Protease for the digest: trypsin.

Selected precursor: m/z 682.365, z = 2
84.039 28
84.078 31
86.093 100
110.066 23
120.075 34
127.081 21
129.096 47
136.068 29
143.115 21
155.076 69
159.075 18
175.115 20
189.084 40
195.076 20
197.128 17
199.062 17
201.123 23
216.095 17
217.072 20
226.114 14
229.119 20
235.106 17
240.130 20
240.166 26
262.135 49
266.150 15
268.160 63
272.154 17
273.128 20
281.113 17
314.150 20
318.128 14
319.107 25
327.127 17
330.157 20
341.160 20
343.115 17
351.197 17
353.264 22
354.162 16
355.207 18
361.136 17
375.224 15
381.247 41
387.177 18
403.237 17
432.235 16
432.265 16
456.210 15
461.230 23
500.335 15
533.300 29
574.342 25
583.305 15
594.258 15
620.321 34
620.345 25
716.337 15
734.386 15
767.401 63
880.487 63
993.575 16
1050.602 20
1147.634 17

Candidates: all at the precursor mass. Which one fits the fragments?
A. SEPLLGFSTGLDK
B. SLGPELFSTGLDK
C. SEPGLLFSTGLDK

Option: C; peptide: SEPGLLFSTGLDK. Ion types: b and y; matched: 9 for A, 9 for B and 11 for C.

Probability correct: 99%
Ion assignments:
189.084  a2
262.135  y2
314.150  b3
375.224  y3
381.247  internal PGLL
432.235  y4
533.300  y5
574.342  y11(2+)
620.321  y6
767.401  y7
880.487  y8
993.575  y9
1050.602  y10
1147.634  y11